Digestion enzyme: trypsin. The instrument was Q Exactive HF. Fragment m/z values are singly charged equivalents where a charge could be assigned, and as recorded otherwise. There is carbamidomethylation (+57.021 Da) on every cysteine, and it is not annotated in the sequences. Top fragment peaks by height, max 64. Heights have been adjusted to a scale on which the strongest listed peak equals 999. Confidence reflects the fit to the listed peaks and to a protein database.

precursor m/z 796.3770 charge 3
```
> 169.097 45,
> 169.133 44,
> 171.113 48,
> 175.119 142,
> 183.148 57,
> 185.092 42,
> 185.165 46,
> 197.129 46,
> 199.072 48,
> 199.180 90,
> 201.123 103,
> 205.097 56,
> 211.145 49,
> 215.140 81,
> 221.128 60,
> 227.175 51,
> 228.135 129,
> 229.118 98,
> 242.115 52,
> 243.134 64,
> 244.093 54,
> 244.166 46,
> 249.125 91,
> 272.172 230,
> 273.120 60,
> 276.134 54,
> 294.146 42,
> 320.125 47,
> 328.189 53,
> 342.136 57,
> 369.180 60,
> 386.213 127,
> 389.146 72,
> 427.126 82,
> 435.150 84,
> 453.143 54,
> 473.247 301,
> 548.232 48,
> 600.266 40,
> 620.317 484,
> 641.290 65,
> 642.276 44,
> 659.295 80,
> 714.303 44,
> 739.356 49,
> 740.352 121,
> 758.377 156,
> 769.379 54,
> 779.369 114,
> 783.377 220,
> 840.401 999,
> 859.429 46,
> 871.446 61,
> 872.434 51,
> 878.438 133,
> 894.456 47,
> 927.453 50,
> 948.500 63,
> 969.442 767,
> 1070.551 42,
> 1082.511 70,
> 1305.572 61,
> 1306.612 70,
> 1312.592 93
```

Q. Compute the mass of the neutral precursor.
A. 2386.109 Da; that is (m/z − 1.00728) times 3.

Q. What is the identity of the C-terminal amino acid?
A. Arginine, written R.

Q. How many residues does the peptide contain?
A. Number of residues: 22.

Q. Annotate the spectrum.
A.
| m/z | ion |
|---|---|
| 175.119 | y1+ +R |
| 272.172 | y2+ +P |
| 386.213 | y3+ +N |
| 473.247 | y4+ +S |
| 620.317 | y5+ +F |
| 783.377 | y6+ +Y |
| 840.401 | y7+ +G |
| 969.442 | y8+ +E |
| 1082.511 | y9+ +I |
| 1312.592 | y11+ +DD |
| 273.120 | b3+ +SGQ |
| 659.295 | b7+ |
| 758.377 | b8+ +V |
| 871.446 | b9+ +L |
| 1305.572 | b13+ |
| 342.136 | b4-H2O+ |
| 641.290 | b7-H2O+ |
| 642.276 | b7-NH3+ |
| 740.352 | b8-H2O+ |
| 171.113 | int. LG |
| 201.123 | int. DI-CO |
| 205.097 | int. GF |
| 215.140 | int. IE-CO |
| 229.118 | int. DI |
| 243.134 | int. IE |
| 320.125 | int. GFD |
| 328.189 | int. DIV |
| 435.150 | int. GFDD |

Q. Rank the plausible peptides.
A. SGQSADIVLGFDDIEGYFSNPR - 0.99

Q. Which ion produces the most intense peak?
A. m/z 840.401 is assigned as y7+, that is, the last 7 residues (GYFSNPR), charge 1+.

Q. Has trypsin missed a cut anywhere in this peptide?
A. Count: 0.

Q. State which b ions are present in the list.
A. b3, b7, b8, b9 and b13.

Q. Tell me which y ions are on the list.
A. y1, y2, y3, y4, y5, y6, y7, y8, y9 and y11.